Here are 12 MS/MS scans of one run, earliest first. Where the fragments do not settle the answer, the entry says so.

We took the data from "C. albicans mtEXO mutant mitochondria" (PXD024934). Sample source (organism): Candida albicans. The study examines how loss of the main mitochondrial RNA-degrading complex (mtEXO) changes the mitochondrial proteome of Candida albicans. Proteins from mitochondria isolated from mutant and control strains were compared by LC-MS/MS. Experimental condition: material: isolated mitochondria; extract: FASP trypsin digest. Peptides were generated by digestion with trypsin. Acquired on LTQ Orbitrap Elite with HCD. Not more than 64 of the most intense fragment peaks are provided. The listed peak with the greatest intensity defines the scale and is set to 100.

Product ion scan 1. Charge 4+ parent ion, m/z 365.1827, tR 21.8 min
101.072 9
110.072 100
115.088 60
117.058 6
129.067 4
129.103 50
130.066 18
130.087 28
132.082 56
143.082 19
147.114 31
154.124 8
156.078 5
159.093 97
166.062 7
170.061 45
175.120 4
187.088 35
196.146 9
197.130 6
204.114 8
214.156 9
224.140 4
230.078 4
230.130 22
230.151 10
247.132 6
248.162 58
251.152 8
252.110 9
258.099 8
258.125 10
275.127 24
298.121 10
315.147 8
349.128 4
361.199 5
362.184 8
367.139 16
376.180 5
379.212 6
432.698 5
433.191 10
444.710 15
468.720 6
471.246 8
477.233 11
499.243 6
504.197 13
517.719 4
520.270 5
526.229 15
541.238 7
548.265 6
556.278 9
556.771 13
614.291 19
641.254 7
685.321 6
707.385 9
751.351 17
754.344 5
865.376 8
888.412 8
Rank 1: AAWQIHHHNDTK
Confidence: 0.99
Ion assignments:
imm. H	110.072
imm. W	159.093
a2	115.088
y2	248.162
y1-H2O	129.103
y1	147.114
y1-NH3	130.087
int(HH)	275.127
int(AW-CO)	230.130
y5	614.291
b2	143.082
y6	751.351
int(HND)	367.139
int(HHHN)	526.229
y7 2+	444.710
y9-NH3 2+	556.771
int(HHND)	504.197
y4	477.233
y2-H2O	230.151
int(AW)	258.125
imm. Q	101.072
y9-H2O 2+	556.278
int(HN)	252.110
int(IH)	251.152
y7	888.412
int(WQ)	315.147
b9 2+	548.265
int(QIH)	379.212
int(HH-CO)	247.132
y11-NH3 2+	685.321
y6 2+	376.180
int(ND)	230.078

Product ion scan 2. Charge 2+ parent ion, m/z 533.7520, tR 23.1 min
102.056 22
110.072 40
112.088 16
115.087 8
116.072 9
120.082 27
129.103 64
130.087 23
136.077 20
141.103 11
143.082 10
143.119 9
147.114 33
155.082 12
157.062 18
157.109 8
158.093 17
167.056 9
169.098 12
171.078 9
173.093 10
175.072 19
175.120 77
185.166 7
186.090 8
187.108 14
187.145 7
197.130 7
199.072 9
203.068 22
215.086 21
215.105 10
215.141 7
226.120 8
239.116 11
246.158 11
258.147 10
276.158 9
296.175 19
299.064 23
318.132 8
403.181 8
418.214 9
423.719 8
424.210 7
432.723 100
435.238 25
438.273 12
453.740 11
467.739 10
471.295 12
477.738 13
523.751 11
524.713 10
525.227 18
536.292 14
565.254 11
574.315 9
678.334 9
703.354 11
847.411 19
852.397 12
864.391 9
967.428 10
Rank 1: VDSSLSSDEK
Confidence: 0.99
Ion assignments:
y1-H2O	129.103
y1	147.114
y1-NH3	130.087
imm. E	102.056
a2	187.108
y8	852.397
y5	565.254
b2	215.105
y2-H2O	258.147
y9	967.428
y2	276.158
y6	678.334

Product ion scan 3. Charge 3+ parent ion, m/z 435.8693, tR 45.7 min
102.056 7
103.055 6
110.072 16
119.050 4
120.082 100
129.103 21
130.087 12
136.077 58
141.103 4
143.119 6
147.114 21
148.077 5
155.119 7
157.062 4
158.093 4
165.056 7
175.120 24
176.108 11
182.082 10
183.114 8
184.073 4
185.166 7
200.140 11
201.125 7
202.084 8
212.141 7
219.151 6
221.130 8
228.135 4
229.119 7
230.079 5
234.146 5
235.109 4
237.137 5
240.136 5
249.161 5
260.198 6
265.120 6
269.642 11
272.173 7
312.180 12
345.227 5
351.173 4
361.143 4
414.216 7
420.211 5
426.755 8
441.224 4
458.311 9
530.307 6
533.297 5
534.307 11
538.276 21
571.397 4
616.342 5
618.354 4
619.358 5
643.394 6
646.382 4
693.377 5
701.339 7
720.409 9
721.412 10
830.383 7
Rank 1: NDFVEYPEHR
Confidence: 0.99
Ion assignments:
imm. F	120.082
imm. Y	136.077
y1	175.120
y4	538.276
imm. H	110.072
y2	312.180
y4 2+	269.642
a2	202.084
int(VE)	229.119
y5	701.339
imm. E	102.056
int(VE-CO)	201.125
y6	830.383
b2	230.079
y2-NH3 2+	148.077
y1-NH3	158.093
y5 2+	351.173
y3	441.224

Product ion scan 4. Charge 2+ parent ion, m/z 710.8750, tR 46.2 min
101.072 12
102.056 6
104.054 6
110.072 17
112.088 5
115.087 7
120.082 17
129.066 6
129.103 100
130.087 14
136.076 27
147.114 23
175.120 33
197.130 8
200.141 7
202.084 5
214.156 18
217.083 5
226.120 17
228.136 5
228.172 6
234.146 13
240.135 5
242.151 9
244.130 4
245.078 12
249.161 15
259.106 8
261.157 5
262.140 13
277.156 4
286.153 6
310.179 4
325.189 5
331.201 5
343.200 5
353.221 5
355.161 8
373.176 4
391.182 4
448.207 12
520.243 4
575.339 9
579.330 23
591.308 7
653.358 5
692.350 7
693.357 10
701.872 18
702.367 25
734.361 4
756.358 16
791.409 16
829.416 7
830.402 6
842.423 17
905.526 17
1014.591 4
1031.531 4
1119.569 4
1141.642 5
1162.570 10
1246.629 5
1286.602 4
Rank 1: QIMTRPDYIQR
Confidence: 0.90
Ion assignments:
y1	175.120
imm. Y	136.076
precursor-NH3 2+	702.367
y4	579.330
a2	214.156
precursor-H2O 2+	701.872
b7	842.423
y6	791.409
a1	101.072
y9-NH3	1162.570
b2	242.151
y2-NH3	286.153
imm. M	104.054
imm. R-NH3	112.088
b10	1246.629
int(DYIQ)	520.243
y8-NH3	1031.531

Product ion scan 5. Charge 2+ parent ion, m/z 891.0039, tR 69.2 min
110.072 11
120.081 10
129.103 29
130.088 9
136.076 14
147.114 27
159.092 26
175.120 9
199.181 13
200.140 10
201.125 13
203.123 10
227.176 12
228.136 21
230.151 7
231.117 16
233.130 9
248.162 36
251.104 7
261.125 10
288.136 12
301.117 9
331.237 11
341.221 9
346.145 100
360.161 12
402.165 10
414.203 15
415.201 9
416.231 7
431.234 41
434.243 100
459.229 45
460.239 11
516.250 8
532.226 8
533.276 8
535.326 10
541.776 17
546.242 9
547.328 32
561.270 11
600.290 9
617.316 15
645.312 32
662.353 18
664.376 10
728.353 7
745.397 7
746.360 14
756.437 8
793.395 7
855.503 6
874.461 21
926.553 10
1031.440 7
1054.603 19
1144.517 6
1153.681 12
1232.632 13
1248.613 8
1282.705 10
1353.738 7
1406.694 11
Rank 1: LINSAEVQAVVRPAGEK
Confidence: 0.90
Ion assignments:
y1-H2O	129.103
y1	147.114
y10	1054.603
a2	199.181
b2	227.176
y11	1153.681
y9	926.553
y12	1282.705
y1-NH3	130.088
b3	341.221
y7	756.437
y13	1353.738
y8	855.503

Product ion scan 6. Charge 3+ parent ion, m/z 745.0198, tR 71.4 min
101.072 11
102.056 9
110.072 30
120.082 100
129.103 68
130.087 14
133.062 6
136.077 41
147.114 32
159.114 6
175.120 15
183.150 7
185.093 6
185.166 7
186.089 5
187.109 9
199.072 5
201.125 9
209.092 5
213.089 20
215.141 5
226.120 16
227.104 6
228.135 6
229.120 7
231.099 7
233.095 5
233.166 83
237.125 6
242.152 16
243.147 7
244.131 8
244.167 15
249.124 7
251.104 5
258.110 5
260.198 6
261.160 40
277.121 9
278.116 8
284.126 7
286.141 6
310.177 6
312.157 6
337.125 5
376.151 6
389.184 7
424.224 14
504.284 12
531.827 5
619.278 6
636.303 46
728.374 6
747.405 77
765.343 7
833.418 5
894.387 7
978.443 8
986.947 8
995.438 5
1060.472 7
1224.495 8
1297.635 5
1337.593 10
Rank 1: LFETYNKLDNTEEPDYNK
Confidence: 0.99
Ion assignments:
imm. F	120.082
a2	233.166
y1-H2O	129.103
y5	636.303
imm. Y	136.077
b2	261.160
y1	147.114
int(PD)	213.089
y3	424.224
y1-NH3	130.087
y11	1337.593
imm. E	102.056
int(FE)	277.121
int(LD-CO)	201.125
y10	1224.495
int(YN)	278.116
b16 2+	986.947
b16-NH3 2+	978.443
y2-NH3	244.131
b2-H2O	243.147
y7	894.387
int(LD)	229.120
y6	765.343
y17 2+	1060.472
int(FE-CO)	249.124
int(ET)	231.099
y5-NH3	619.278
int(PD-CO)	185.093
int(EP)	227.104
int(PDY)	376.151
int(EP-H2O)	209.092
y8	995.438

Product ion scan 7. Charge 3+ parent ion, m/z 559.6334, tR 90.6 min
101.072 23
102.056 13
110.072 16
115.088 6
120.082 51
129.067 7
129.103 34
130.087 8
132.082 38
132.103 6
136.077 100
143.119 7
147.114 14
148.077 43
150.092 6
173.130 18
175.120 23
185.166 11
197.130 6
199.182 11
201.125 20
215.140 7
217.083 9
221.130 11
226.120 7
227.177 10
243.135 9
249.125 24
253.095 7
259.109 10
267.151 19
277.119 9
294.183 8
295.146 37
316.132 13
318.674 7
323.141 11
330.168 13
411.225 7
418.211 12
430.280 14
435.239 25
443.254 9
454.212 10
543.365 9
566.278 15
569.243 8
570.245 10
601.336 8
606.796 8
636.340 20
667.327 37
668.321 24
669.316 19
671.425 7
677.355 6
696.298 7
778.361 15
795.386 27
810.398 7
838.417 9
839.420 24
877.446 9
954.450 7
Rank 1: ILSELIEQDPQTYK
Confidence: 0.90
Ion assignments:
imm. Y	136.077
y1-H2O	129.103
imm. Q	101.072
y5	636.340
y1	147.114
imm. E	102.056
a2	199.182
b2	227.177
b4	443.254
y1-NH3	130.087
y5 2+	318.674
y3	411.225

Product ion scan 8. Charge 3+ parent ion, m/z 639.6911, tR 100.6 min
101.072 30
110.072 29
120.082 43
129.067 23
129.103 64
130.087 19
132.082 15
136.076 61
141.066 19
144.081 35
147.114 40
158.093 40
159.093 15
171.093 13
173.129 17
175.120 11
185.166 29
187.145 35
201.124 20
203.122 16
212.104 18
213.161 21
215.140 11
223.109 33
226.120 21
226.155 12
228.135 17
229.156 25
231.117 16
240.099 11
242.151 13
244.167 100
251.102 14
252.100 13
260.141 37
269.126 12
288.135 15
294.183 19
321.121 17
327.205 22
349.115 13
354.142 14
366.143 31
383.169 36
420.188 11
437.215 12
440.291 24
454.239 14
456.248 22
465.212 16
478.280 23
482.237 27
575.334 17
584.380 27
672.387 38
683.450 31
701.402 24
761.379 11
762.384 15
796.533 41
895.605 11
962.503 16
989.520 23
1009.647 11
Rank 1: QTIQFVIEEKPNPVFK
Confidence: 0.60
Ion assignments:
y1-H2O	129.103
imm. F	120.082
y1	147.114
a1	101.072
y6	701.402
y2	294.183
y1-NH3	130.087
b2-H2O	212.104

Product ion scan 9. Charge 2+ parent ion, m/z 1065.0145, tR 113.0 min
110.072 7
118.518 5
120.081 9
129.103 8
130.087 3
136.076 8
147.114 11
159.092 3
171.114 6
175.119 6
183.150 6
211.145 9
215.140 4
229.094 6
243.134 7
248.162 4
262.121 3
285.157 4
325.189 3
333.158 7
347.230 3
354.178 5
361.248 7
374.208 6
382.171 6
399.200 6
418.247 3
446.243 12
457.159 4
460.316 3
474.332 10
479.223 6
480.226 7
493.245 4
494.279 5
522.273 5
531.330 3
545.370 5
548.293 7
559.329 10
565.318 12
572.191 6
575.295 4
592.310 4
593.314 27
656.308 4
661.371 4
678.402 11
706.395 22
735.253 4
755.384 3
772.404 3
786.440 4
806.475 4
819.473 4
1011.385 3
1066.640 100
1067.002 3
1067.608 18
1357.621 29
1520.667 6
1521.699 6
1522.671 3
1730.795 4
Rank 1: VANNPLYPDDEDYYLSIK
Confidence: 0.99
Ion assignments:
y11	1357.621
y1	147.114
imm. Y	136.076
y1-H2O	129.103
b5-NH3	479.223
b4-NH3	382.171
b4	399.200
b2	171.114
y12	1520.667
int(PLY)	374.208
int(PDDE)	457.159
b6-NH3	592.310
b3	285.157
int(PDDEDY)	735.253
y6	786.440
y3	347.230
b7-NH3	755.384
y1-NH3	130.087
y4	460.316
int(NPL)	325.189
b7	772.404

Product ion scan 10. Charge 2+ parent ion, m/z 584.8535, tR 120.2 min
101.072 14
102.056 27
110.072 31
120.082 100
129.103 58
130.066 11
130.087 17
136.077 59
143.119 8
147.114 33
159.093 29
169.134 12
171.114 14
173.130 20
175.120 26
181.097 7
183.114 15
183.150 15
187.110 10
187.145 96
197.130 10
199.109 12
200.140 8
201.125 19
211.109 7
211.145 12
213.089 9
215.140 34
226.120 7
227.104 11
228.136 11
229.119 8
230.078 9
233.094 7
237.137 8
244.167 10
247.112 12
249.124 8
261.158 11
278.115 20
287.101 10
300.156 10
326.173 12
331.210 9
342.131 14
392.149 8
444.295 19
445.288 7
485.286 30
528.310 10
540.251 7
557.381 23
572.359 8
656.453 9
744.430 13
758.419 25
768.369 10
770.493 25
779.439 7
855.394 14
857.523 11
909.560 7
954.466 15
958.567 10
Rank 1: LPTLGEILANK
Confidence: 0.90
Ion assignments:
y1-H2O	129.103
y1	147.114
imm. E	102.056
y1-NH3	130.087
a2	183.150
y7	744.430
b2	211.145
y2	261.158
y8	857.523
y10 2+	528.310
y9	958.567
y4	445.288

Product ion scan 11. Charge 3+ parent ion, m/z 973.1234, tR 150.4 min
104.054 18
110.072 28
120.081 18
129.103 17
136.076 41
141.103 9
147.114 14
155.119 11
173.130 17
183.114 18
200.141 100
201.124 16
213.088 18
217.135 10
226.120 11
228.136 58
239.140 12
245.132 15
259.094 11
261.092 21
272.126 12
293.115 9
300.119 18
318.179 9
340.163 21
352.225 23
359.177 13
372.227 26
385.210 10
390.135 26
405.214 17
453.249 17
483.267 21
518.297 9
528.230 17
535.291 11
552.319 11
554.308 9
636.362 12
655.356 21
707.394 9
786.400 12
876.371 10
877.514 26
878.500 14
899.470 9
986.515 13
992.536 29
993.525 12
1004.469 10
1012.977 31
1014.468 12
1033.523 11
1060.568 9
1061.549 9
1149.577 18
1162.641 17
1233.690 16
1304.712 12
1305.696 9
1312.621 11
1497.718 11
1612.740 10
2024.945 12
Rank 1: NIMEEYLPDSLDANYYSLMHLSGNK
Confidence: 0.99
Ion assignments:
a2	200.141
b2	228.136
imm. Y	136.076
y18 2+	1012.977
imm. H	110.072
int(MEE)	390.135
y6	655.356
int(ME)	261.092
y10	1149.577
int(SL-H2O)	183.114
int(PD)	213.088
imm. M	104.054
int(PDS)	300.119
y4	405.214
int(SL-CO)	173.130
y1-H2O	129.103
int(PDSLD)	528.230
int(SL)	201.124
int(IM)	245.132
y1	147.114
b3	359.177
y9	986.515
y18	2024.945
y7	786.400
int(EE)	259.094
y13	1497.718
y18-NH3 2+	1004.469
y14	1612.740
y3	318.179
y5	518.297
int(EY)	293.115

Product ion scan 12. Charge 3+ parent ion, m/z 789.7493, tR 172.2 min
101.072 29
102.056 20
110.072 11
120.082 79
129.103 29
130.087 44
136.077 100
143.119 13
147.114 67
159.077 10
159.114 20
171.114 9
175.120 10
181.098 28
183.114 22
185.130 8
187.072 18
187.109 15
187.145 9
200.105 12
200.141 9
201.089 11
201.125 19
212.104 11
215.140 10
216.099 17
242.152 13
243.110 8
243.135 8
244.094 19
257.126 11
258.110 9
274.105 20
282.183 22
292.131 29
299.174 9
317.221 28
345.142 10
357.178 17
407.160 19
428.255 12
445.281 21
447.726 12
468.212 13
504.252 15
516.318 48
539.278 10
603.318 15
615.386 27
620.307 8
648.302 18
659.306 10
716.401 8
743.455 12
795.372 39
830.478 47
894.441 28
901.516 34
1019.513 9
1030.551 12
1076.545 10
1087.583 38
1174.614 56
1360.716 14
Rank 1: YQDAGLFVISVSGEASQVAQGIK
Confidence: 0.99
Ion assignments:
imm. Y	136.077
imm. F	120.082
y1	147.114
y12	1174.614
y5	516.318
y8	830.478
y1-NH3	130.087
b7	795.372
y11	1087.583
y9	901.516
imm. Q	101.072
y1-H2O	129.103
b2	292.131
b8	894.441
y3	317.221
y6	615.386
int(IS-H2O)	183.114
y4	445.281
imm. E	102.056
y3 2+	159.114
int(SGE)	274.105
int(IS)	201.125
int(QD)	244.094
b3	407.160
b6	648.302
int(DA)	187.072
int(DAGL)	357.178
int(SQ)	216.099
int(SV)	187.109
y14	1360.716
int(AGL)	242.152
int(GL-CO)	143.119
y10	1030.551
y4-NH3	428.255
int(AQ)	200.105
int(EA)	201.089
int(AQG)	257.126
int(AS)	159.077
b10-H2O	1076.545
int(SGEA)	345.142
int(GL)	171.114
int(GEA)	258.110
int(QVA)	299.174
a6	620.307